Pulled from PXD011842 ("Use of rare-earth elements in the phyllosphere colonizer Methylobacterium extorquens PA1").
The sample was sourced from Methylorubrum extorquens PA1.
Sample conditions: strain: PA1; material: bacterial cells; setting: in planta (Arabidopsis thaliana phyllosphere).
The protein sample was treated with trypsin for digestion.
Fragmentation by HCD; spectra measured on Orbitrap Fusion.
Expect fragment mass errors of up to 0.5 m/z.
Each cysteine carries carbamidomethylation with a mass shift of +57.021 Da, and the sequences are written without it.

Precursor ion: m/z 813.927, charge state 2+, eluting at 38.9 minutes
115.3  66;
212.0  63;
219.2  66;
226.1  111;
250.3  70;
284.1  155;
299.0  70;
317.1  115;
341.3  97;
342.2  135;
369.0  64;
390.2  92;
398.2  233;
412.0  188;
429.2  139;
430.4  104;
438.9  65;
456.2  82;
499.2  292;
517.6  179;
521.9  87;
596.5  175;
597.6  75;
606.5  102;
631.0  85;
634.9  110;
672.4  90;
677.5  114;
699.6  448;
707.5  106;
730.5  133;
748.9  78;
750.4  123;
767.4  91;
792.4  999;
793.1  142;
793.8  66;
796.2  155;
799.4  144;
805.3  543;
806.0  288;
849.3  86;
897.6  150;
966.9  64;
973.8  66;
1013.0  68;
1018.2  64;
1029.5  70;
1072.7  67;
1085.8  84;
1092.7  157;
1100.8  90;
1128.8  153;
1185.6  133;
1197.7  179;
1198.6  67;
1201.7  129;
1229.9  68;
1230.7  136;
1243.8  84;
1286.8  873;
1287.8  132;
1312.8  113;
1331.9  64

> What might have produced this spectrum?
1. (+43.01)-SVSLSGRPTAETGPPK (good, 90%)

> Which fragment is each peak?
b3 317.1 | y3 341.3 | y4 398.2 | y5 or b5-H2O 499.2 | b5 517.6 | y7 or y14^2 699.6 | b7 730.5 | prec-H2O^2 805.3 | y9 897.6 | y11-H2O 1092.7 | b11 1128.8 | y12 1197.7 | y12 13C 1198.6 | b12 1229.9 | b13 1286.8 | b13 13C 1287.8